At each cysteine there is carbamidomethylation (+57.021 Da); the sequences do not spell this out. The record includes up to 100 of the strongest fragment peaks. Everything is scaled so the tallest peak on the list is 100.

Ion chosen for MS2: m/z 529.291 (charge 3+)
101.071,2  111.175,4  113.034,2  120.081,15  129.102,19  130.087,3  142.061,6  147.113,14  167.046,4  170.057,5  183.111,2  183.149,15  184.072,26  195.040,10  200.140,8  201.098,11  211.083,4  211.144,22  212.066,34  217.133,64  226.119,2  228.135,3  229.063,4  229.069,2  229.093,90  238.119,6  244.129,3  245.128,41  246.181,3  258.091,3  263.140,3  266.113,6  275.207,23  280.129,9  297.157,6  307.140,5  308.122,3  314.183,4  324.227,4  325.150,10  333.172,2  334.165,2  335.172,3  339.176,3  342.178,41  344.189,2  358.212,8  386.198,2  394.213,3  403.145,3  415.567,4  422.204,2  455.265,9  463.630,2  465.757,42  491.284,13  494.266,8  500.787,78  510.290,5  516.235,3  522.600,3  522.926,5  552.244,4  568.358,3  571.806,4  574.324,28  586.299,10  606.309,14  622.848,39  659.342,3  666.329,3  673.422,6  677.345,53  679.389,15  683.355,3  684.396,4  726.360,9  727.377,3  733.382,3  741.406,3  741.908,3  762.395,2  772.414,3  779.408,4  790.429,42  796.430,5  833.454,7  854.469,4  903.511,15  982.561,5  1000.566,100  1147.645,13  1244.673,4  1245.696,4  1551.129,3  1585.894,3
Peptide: NNLPFPLIADTDKK (99%)
Molecular formula: C72H116N18O22 | Calculated mass: 1584.8512 Da | Matched intensity: 78% | Backbone bonds with an ion: 11 of 13 | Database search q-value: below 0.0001 | Precursor neutral mass: 1584.851 Da
Peak annotations: 147.113 is y1, 275.207 is y2, 491.284 is y4, 606.309 is y5, 677.345 is y6, 339.176 is y6^2, 790.429 is y7, 903.511 is y8, 1000.566 is y9, 500.787 is y9^2, 1147.645 is y10, 574.324 is y10^2, 622.848 is y11^2, 415.567 is y11^3, 679.389 is y12^2, 229.093 is b2, 342.178 is b3, 586.299 is b5, 683.355 is b6, 796.430 is b7, 129.102 is y1-18, 130.087 is y1-17, 659.342 is y6-18, 772.414 is y7-18, 982.561 is y9-18, 211.083 is b2-18, 212.066 is b2-17, 325.150 is b3-17, 422.204 is b4-17, 666.329 is b6-17, 779.408 is b7-17, 201.098 is a2, 314.183 is a3, 183.149 is internal-LP-28, 200.140 is internal-NL-28, 211.144 is internal-LP, 217.133 is internal-PF-28, 228.135 is internal-NL, 244.129 is internal-DK, 245.128 is internal-PF, 324.227 is internal-PLI, 358.212 is internal-LPF, 403.145 is internal-ADTD, 455.265 is internal-LPFP, 510.290 is internal-PLIAD, 120.081 is immonium F

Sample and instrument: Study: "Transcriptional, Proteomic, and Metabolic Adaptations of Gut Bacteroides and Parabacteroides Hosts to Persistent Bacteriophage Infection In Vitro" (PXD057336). Protein cleavage by trypsin. How were the spectra acquired? On Orbitrap Exploris 480, using HCD.